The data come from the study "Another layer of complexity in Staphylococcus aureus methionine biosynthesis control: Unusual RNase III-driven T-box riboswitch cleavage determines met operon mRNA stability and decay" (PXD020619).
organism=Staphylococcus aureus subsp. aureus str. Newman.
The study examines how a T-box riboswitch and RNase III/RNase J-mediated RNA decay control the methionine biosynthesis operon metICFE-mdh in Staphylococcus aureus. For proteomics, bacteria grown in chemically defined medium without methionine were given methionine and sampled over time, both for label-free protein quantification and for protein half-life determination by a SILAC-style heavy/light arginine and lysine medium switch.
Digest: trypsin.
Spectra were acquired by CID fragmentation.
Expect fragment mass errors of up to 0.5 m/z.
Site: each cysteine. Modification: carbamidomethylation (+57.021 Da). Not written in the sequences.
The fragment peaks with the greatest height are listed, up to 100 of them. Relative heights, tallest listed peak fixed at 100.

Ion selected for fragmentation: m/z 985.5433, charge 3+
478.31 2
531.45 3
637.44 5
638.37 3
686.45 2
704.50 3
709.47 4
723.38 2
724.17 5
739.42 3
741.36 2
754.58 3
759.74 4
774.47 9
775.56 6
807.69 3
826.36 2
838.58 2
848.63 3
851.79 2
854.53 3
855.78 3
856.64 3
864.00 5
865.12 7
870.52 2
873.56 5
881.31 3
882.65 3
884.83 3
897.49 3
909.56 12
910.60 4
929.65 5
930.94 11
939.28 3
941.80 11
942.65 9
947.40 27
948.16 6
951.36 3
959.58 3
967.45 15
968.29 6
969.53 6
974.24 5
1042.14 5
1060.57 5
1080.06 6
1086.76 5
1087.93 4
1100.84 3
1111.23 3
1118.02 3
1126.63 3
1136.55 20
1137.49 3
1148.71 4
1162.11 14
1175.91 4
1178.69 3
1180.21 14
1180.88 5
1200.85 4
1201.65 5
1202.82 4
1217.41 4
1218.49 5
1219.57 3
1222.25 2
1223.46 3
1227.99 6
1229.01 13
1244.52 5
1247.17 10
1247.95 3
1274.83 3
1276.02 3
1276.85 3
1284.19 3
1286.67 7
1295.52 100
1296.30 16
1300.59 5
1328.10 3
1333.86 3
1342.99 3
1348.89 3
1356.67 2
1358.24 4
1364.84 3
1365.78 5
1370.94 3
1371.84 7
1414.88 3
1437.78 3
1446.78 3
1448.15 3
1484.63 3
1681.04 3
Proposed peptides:
1. DNK[+8.0142]PGITNLISIYAGLTDMPIK[+8.0142]DIEAK[+8.0142] - high, 99%
Mods: a heavy SILAC label on K3, a heavy SILAC label on K22 and a heavy SILAC label on K27
Chemical formula: C112[13C]18H216N26[15N]6O42S
Theoretical neutral mass: 2953.5897 Da
Bonds covered: 11 of 26
Protein match: Tryptophan--tRNA ligase (trpS, P67592)
Taxon: Staphylococcus aureus
Measured neutral mass: 2953.608 Da
Order not fixed by the main ion series: G5-I6, N8-I12, G15-D18, P20-K27
Fragment annotation: 774.47 [b15-18^2+], 909.56 [y25^3+], 929.65 [y8], 947.40 [y26^3+], 1060.57 [y9], 1111.23 [y20^2+], 1162.11 [y21^2+], 1247.17 [y23^2+], 1274.83 [b12], 1295.52 [y24^2+], 1437.78 [b13], 1446.78 [y13]